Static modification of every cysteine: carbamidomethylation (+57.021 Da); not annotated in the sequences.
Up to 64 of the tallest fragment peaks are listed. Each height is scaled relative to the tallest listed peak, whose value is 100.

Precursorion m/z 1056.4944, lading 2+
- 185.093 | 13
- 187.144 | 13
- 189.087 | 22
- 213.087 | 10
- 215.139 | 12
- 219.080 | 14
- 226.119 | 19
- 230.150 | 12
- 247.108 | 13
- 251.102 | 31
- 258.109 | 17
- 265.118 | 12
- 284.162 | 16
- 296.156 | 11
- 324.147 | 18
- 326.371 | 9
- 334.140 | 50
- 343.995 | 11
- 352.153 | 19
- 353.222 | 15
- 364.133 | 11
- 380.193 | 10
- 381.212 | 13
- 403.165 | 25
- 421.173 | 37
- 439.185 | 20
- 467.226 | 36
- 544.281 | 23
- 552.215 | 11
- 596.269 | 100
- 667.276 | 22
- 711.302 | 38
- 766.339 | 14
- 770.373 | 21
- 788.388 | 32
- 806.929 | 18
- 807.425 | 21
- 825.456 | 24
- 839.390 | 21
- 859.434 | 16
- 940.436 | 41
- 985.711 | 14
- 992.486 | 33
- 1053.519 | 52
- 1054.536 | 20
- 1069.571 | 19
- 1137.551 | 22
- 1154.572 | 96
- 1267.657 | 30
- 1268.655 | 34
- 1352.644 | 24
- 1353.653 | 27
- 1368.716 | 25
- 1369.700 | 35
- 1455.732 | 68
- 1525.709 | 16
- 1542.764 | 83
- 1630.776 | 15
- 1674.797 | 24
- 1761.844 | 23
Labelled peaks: y_3 (467.226) | y_4 (596.269) | y_5 (711.302) | y_6 (839.390) | y_7 (940.436) | y_8 (1053.519) | y_9 (1154.572) | y_10 (1267.657) | y_11 (1368.716) | y_12 (1455.732) | y_13 (1542.764) | b_2 (189.087) | b_3 (352.153) | b_4 (439.185) | y_9-NH3 (1137.551) | b_3-H2O (334.140) | b_4-H2O (421.173) | b_5-H2O (552.215) | int TL-CO (187.144) | int TL (215.139) | int SM (219.080) | int TK (230.150) | int TY-H2O (247.108) | int YS (251.102) | int TY (265.118) | y_10 13C (1268.655)
ID: STYSMSSTLTLTKDEYER, 0.99
Calculated mass: 2110.9729 Da
Mass error: +0.7 ppm
Share of listed intensity explained: 59%
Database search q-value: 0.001
Residues whose order the peaks leave open: S1-T2, Y16-R18

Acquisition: The digest was prepared with trypsin. Mass spectrometer Q Exactive, fragmentation HCD.